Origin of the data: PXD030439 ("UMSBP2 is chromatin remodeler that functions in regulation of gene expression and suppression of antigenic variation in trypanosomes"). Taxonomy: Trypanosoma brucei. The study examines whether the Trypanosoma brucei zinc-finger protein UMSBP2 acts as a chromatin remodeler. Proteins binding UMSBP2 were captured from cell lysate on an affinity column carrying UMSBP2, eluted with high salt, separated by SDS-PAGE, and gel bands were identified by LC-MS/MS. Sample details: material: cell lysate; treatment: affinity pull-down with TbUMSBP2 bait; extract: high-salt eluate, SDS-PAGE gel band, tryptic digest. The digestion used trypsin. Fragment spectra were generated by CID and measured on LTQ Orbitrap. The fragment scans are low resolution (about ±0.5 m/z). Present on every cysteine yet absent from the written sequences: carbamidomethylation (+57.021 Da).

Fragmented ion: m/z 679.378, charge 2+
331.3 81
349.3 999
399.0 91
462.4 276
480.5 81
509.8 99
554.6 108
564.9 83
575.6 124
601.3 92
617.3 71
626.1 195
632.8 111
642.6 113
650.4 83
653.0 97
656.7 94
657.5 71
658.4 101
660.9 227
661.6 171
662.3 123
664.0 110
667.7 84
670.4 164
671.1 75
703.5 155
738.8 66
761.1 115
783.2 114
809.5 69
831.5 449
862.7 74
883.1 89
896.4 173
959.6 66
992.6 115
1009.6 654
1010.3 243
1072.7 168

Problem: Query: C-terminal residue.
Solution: Residue: arginine (R).

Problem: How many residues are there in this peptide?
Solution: 12 residues long.

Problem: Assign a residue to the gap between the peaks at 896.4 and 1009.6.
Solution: The match is leucine or isoleucine (L/I): gap 113.2, residue mass 113.1.

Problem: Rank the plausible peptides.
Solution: GVELQQQLISSR
Estimated confidence: 0.99

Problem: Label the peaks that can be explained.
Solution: 349.3 y3, 462.4 y4, 575.6 y5, 703.5 y6, 831.5 y7, 959.6 y8, 480.5 y8++, 1072.7 y9, 601.3 y10++, 896.4 b8, 1009.6 b9, 331.3 y3-H2O, 992.6 b9-NH3, 670.4 parent-H2O++

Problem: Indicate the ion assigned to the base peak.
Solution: Ion: y3. m/z: 349.3. Corresponds to the last 3 residues (SSR), charge 1+.